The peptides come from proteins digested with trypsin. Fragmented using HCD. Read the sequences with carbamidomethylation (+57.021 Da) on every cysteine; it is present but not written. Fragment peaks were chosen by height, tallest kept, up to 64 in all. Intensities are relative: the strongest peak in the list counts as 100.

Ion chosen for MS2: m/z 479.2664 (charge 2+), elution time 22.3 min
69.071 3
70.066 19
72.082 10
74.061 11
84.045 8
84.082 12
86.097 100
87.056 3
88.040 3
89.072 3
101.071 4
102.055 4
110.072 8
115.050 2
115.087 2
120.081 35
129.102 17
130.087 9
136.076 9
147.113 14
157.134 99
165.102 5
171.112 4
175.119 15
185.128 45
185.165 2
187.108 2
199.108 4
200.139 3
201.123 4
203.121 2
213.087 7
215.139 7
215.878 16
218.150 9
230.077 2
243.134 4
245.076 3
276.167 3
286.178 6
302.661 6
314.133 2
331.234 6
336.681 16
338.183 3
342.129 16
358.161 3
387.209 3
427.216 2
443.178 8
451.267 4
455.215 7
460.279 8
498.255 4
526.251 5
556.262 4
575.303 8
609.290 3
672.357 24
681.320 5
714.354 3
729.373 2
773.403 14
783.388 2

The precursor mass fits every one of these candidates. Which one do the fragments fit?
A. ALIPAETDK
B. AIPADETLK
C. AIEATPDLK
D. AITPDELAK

The peptide is AITPDELAK (D). Matches among the b and y ions: 4 for A, 4 for B, 4 for C and 12 for D.

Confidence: secure, 99%
Labelled peaks: Imm-P (70.066) | Imm-T (74.061) | Imm-E-H2O (84.045) | Imm-K-NH3 (84.082) | Imm-L/I (86.097) | Imm-D (88.040) | Imm-E (102.055) | y1-H2O (129.102) | y1-NH3 (130.087) | y1 (147.113) | a2 (157.134) | internal-TP-CO (171.112) | b2 (185.128) | internal-TP (199.108) | y2-H2O (200.139) | y2-NH3 (201.123) | internal-PD (213.087) | internal-IT (215.139) | y2 (218.150) | internal-EL (243.134) | internal-DE (245.076) | b3 (286.178) | internal-TPD (314.133) | y3 (331.234) | y6++ (336.681) | internal-PDE (342.129) | internal-DEL (358.161) | y7++ (387.209) | internal-ITPD (427.216) | internal-TPDE (443.178) | internal-PDEL (455.215) | y4 (460.279) | b5 (498.255) | internal-PDELA (526.251) | y5 (575.303) | b6-H2O (609.290) | y6 (672.357) | y7 (773.403)